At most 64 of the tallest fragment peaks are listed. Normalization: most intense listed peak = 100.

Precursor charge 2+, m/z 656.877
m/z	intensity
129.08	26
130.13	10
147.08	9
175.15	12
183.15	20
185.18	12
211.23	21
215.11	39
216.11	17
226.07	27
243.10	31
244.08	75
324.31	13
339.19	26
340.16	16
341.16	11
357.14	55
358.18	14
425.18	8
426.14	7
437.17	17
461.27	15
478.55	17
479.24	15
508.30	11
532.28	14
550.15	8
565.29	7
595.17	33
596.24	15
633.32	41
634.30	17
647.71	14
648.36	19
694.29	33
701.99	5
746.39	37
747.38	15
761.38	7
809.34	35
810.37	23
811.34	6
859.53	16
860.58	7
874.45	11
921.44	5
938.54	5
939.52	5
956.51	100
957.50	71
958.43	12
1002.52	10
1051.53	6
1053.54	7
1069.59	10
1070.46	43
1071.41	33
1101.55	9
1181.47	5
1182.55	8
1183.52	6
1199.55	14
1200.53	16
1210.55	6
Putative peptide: QDLPLITASVQK, probability 99%
Intensity explained: 51%; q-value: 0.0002; Neutral mass: 1311.739 Da; Order not shown by the fragments: Q1-D2, S9-Q11
Annotation: [(147.08, "y1"), (461.27, "y4"), (532.28, "y5"), (633.32, "y6"), (746.39, "y7"), (859.53, "y8"), (956.51, "y9"), (479.24, "y9^2"), (1069.59, "y10"), (244.08, "b2"), (357.14, "b3"), (129.08, "y1-H2O"), (938.54, "y9-H2O"), (1051.53, "y10-H2O"), (226.07, "b2-H2O"), (339.19, "b3-H2O"), (437.17, "b4-NH3"), (550.15, "b5-NH3"), (921.44, "b9-H2O"), (647.71, "parent-H2O^2"), (358.18, "b3 M+1"), (634.30, "y6 M+1"), (747.38, "y7 M+1"), (860.58, "y8 M+1"), (957.50, "y9 M+1")]

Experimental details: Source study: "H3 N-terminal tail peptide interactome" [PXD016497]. Sampled organism(s): Xenopus laevis. Digestion: trypsin. Instrument: Orbitrap Fusion (fragmentation by HCD). Fragment m/z values are accurate only to about 0.5.